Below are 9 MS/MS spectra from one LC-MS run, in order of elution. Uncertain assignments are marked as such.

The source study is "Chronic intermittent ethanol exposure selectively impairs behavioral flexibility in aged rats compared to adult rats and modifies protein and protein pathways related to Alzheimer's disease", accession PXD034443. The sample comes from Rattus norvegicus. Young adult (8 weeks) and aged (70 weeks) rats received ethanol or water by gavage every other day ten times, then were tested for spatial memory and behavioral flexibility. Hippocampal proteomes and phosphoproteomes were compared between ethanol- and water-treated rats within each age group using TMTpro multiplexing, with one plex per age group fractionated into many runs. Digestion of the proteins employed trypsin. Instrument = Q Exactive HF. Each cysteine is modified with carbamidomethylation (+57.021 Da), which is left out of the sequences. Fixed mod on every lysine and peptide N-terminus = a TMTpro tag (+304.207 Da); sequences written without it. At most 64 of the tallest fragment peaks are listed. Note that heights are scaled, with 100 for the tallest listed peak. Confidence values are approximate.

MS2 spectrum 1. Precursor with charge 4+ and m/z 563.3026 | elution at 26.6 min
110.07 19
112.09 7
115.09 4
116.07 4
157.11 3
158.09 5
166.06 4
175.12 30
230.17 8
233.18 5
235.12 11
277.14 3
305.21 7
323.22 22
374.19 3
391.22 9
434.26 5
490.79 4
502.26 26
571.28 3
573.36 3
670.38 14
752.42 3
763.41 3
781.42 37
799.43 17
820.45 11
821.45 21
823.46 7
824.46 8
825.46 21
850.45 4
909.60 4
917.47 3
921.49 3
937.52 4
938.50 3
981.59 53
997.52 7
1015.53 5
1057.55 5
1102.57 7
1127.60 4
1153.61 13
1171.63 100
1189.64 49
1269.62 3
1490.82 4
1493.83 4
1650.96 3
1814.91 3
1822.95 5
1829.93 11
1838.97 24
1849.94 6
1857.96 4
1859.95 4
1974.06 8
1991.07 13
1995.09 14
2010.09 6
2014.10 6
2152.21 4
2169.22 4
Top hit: none found

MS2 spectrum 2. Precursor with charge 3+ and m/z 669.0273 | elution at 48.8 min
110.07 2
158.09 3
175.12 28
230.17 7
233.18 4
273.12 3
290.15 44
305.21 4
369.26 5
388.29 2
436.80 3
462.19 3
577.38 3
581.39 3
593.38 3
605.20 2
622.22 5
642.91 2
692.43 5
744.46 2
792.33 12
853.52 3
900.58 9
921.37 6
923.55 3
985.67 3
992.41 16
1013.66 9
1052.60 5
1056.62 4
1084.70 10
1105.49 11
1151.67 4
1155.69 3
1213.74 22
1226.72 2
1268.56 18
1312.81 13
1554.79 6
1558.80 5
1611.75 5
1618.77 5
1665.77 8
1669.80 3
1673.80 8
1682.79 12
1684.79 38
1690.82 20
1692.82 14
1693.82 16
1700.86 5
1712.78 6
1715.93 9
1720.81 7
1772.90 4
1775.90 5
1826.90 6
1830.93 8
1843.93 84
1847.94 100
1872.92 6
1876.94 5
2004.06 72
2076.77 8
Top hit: unidentified

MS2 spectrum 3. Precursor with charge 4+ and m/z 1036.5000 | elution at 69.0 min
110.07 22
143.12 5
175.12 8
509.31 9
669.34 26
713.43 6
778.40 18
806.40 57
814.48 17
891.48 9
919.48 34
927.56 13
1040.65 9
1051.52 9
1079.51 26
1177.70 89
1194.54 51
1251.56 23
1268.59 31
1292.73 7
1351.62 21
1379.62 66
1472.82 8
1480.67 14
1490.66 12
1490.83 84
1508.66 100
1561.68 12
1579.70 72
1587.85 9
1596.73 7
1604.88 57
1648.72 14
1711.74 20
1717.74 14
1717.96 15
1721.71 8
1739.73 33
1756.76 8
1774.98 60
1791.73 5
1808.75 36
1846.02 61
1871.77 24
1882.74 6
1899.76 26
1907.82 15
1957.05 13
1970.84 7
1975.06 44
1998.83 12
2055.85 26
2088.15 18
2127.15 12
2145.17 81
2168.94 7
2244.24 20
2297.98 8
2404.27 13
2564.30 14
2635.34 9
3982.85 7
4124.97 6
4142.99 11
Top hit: not identified

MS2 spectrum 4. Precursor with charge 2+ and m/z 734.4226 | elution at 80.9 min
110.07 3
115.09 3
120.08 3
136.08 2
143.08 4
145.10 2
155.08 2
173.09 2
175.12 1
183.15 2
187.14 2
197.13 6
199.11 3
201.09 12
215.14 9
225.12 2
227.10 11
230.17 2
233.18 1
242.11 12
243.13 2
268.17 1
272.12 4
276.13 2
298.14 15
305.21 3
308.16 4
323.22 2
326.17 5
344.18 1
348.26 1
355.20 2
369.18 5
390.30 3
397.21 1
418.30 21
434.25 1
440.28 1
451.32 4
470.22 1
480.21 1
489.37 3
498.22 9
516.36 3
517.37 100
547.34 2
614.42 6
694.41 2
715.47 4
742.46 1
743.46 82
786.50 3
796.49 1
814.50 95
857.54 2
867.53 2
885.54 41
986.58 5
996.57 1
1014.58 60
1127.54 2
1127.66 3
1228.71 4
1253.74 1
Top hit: no confident match

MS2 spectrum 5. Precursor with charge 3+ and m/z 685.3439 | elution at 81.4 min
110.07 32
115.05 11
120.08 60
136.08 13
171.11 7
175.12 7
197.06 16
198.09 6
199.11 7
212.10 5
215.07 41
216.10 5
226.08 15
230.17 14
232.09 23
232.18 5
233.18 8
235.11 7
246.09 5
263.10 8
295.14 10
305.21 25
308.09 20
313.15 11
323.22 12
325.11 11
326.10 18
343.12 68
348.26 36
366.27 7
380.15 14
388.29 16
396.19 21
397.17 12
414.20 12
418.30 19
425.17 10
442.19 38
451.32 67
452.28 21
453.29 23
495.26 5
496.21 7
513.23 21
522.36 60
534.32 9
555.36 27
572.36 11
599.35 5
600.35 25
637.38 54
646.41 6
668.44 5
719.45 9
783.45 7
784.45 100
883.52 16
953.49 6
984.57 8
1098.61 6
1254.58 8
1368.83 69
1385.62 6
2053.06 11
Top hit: none found

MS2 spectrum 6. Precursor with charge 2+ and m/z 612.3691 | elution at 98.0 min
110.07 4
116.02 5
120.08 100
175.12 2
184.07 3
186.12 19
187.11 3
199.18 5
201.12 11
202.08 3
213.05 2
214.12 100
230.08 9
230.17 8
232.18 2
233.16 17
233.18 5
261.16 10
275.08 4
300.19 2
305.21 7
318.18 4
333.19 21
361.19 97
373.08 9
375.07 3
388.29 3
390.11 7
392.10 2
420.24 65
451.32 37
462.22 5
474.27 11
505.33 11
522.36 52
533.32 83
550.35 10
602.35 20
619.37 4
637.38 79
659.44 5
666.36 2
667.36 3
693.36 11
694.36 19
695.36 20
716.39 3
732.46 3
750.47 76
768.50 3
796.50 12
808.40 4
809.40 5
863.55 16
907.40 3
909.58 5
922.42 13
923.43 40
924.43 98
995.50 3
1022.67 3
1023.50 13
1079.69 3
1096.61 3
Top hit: none found

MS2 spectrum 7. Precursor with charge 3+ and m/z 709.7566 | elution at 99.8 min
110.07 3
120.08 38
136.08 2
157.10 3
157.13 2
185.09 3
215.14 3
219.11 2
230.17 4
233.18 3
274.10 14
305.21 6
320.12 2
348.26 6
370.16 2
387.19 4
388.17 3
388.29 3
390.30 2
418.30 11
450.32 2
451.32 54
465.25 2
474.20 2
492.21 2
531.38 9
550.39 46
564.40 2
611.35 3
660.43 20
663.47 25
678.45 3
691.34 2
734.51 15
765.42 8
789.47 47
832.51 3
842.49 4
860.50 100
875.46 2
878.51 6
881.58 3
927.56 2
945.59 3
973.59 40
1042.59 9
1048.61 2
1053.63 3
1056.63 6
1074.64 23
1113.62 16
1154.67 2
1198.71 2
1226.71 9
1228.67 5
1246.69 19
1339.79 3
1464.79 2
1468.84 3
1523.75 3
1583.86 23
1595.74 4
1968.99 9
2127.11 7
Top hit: unassigned

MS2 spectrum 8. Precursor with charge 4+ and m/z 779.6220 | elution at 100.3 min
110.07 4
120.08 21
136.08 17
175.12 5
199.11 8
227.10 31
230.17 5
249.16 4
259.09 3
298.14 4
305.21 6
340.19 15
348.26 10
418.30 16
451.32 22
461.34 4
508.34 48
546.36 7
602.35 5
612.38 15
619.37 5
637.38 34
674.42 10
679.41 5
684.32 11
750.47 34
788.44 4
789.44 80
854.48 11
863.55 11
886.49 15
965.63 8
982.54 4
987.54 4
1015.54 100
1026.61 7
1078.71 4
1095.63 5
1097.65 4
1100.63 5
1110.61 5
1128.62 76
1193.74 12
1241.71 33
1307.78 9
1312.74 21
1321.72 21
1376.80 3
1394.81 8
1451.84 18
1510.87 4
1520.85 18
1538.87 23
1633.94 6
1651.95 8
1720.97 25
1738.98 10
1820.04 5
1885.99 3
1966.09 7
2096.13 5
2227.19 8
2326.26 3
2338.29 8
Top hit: no confident match

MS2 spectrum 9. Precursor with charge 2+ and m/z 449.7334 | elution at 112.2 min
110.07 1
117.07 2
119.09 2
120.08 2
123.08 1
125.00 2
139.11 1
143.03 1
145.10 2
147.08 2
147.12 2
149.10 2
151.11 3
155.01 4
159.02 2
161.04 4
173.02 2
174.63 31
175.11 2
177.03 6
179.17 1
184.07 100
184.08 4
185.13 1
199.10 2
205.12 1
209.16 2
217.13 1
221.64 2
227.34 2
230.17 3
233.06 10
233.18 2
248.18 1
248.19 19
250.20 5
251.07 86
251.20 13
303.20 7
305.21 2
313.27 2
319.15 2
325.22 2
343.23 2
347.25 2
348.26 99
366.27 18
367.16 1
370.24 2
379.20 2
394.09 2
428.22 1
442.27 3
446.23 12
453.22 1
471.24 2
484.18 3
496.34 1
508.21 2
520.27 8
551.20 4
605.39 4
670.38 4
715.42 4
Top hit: no confident match